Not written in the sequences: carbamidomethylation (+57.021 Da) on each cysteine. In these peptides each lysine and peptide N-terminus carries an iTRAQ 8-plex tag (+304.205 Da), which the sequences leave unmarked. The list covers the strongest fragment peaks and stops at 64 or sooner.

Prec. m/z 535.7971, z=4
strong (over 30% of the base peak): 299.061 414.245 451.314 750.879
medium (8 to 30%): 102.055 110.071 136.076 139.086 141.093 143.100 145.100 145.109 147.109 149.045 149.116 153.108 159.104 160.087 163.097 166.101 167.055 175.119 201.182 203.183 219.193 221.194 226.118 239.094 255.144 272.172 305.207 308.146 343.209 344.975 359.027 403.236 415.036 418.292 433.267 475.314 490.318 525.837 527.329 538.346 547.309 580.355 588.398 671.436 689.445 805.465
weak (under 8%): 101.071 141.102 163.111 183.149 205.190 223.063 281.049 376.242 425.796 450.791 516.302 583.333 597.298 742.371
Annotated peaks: imm Q (101.071), imm E (102.055), y(1) (175.119), y(2)-NH3 (255.144), y(2) (272.172), y(3) (343.209), y(4) (414.245), b(1) (433.267), y(5) (527.329), b(2) (547.309), b(10)-NH3++ (742.371), b(10)++ (750.879)
Top candidate: QNLEDRPVEDLIAAPR 99%
PTMs: only the fixed ones
Formula: C85[13C]7H154N27[15N]O30
Theoretical neutral mass: 2139.1591 Da
Precursor mass error: +0.1 ppm
Measured neutral mass: 2139.159 Da
Residues the ladder does not order: L3-D10

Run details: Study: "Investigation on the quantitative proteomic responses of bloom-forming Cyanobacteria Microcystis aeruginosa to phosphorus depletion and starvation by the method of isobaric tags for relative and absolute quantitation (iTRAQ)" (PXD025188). The sample analysed here came from Microcystis aeruginosa. The study asks how phosphorus limitation changes the proteome of the bloom-forming cyanobacterium Microcystis aeruginosa FACHB-905 and its microcystin production. Cultures were grown for 7 days at 5.4, 0.054 or 0 mg/L phosphorus, and biological replicates were combined in one 8-plex iTRAQ experiment. The runs are the 15 SCX fractions of that single labelled mixture. Sample conditions: strain: FACHB-905; material: cells; medium: BG-11 with varied phosphorus; time: 7 days; mixed conditions: phosphorus 5.4 mg/L (2 replicates), 0.054 mg/L (3 replicates), 0 mg/L (3 replicates); fraction: SCX fraction 10. Digestion protease: trypsin. Fragmentation: HCD; instrument: Q Exactive HF.